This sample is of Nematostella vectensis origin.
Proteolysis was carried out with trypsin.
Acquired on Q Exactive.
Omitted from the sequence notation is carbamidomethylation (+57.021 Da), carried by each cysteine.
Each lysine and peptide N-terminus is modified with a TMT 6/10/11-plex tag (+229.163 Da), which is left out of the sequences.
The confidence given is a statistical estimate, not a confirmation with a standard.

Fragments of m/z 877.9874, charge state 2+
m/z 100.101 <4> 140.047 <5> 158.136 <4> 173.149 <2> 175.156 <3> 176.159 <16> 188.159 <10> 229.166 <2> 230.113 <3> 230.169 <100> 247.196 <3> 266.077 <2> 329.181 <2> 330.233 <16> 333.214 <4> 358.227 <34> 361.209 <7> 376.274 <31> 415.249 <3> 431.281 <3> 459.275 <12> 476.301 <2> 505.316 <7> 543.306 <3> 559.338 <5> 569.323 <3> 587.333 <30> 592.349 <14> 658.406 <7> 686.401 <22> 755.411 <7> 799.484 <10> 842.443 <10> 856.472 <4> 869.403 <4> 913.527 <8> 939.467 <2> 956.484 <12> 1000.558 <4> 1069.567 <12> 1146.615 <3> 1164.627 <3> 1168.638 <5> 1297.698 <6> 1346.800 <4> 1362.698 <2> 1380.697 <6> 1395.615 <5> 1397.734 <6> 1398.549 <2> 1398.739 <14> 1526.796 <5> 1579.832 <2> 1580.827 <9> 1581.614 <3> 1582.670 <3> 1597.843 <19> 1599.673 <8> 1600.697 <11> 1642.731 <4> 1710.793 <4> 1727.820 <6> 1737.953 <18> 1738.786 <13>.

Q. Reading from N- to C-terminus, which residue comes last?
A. K = lysine.

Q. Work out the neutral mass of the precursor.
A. Subtract 1.00728 from the m/z and multiply the result by 2: 1753.960 Da.

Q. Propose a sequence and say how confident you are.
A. QTQVLNSYSEK
Match probability: 0.99

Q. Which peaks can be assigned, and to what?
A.
| m/z | ion |
|---|---|
| 230.113 | internal-TQ |
| 230.169 | whole tag |
| 329.181 | internal-TQV |
| 330.233 | a1 |
| 358.227 | b1 |
| 376.274 | y1 |
| 431.281 | a2 |
| 459.275 | b2 |
| 505.316 | y2 |
| 559.338 | a3 |
| 569.323 | b3-H2O |
| 587.333 | b3 |
| 592.349 | y3 |
| 658.406 | a4 |
| 686.401 | b4 |
| 755.411 | y4 |
| 799.484 | b5 |
| 842.443 | y5 |
| 913.527 | b6 |
| 939.467 | y6-NH3 |
| 956.484 | y6 |
| 1000.558 | b7 |
| 1069.567 | y7 |
| 1168.638 | y8 |
| 1397.734 | y10 |

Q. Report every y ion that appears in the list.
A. y1, y2, y3, y4, y5, y6, y7, y8 and y10.

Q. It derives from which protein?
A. 2-oxoglutarate dehydrogenase complex component E1 (NEMVEDRAFT_v1g189628, A7SGK7), residues 467 to 477.

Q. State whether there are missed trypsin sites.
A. None.

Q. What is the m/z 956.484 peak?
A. m/z 956.484 is assigned as y6, that is, the last 6 residues (NSYSEK), charge 1+.